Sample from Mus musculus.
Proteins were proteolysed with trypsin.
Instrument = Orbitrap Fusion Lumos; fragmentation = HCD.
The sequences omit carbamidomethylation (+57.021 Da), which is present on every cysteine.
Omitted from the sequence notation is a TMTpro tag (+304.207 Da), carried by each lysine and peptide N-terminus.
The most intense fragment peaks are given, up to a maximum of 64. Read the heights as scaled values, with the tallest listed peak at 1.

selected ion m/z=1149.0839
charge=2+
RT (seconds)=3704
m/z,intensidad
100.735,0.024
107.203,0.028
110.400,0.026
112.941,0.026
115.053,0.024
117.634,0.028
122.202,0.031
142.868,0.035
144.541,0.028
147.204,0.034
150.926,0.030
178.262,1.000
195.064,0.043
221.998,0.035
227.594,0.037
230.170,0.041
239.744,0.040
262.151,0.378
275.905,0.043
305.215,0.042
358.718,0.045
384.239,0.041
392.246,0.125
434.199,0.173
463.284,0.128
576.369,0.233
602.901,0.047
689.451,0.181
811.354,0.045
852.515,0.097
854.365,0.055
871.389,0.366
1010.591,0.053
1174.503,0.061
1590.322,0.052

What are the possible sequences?
SALLYGTLSSEPPQDGDSR
Match probability: 0.99
Runners-up: none in contention

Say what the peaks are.
262.15: y2, 305.22: intact tag, 392.25: b1, 434.20: y4, 463.28: b2, 576.37: b3, 689.45: b4, 852.52: b5, 854.37: y8-NH3, 871.39: y8, 1010.59: b7, 1174.50: y11

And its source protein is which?
Complex I intermediate-associated protein 30, mitochondrial (Ndufaf1, Q9CWX2), residues 161 to 179.

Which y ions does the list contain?
y2, y4, y8 and y11.

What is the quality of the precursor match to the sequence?
Expected m/z 1149.0827; deviation +1.1 ppm.